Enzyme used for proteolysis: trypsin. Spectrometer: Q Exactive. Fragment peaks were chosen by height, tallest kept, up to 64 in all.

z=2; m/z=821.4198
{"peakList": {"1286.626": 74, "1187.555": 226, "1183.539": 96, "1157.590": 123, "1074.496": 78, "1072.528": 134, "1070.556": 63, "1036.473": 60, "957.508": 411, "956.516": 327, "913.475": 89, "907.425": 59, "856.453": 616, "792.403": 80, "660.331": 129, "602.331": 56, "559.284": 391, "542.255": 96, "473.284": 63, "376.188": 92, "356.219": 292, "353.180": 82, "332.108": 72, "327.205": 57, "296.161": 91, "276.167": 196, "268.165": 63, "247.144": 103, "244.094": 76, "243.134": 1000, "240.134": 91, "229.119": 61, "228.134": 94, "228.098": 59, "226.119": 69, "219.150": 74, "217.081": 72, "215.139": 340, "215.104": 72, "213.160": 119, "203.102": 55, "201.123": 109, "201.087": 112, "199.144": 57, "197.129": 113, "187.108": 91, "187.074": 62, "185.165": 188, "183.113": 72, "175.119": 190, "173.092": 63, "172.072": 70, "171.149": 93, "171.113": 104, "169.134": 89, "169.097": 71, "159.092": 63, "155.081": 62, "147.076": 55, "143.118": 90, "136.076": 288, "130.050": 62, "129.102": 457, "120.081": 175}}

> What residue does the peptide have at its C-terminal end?
Arginine, symbol R.

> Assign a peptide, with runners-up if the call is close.
  LELVDDTPVTPGETR (99%)

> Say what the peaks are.
155.08 [internal PG] | 169.13 [internal PV-CO] | 175.12 [y1] | 183.11 [internal VT-H2O] | 185.17 [internal LV-CO] | 187.07 [internal GE] | 187.11 [internal VD-CO] | 197.13 [internal PV] | 201.12 [internal VT] | 213.16 [internal LV] | 215.10 [internal VD] | 215.14 [a2] | 217.08 [internal DT] | 243.13 [b2] | 276.17 [y2] | 332.11 [internal DDT] | 356.22 [b3] | 542.26 [y5-NH3] | 559.28 [y5] | 660.33 [y6] | 856.45 [y8] | 957.51 [y9] | 1072.53 [y10] | 1187.56 [y11] | 1286.63 [y12]